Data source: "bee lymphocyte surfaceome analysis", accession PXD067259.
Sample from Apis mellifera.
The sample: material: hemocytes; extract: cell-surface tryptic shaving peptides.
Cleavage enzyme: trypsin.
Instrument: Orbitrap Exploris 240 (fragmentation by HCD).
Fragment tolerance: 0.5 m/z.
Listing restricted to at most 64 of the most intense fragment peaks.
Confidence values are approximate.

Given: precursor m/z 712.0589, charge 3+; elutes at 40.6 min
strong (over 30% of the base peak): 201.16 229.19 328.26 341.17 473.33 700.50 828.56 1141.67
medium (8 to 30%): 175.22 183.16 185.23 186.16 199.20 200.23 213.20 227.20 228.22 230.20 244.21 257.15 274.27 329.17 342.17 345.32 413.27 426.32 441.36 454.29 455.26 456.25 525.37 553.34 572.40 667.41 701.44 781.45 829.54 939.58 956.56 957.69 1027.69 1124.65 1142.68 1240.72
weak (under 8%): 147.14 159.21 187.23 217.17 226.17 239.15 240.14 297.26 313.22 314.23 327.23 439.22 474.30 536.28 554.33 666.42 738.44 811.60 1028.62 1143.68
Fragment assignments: b2 (229.19), b3 (328.26), y10 (1141.67), a2 (201.16), y7 (828.56), y6 (700.50), y4 (473.33), y1 (175.22), y10 iso1 (1142.68), y5 (572.40), y8 (956.56), y3 (345.32), y7 iso1 (829.54), y9 (1027.69), b7 (781.45), y8 iso1 (957.69), y10-NH3 (1124.65), b4 (441.36), y2 (274.27), y11 (1240.72), b6 (667.41), y8-NH3 (939.58), y6 iso1 (701.44), y2-NH3 (257.15), y9 iso1 (1028.62), y4 iso1 (474.30), y3-H2O (327.23), y7-NH3 (811.60)
Matches:
* VEVLPENLVNAQQQVQAVR - almost certain
Modifications: none; Chemical formula: C92H156N28O30; Monoisotopic mass: 2133.1542 Da; Error: +0.3 ppm; Share of listed intensity explained: 60%; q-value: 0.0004; Organism: Apis mellifera; Cleavage: one end was not made by the enzyme; Residues the ladder does not order: V1-E2, P5-E6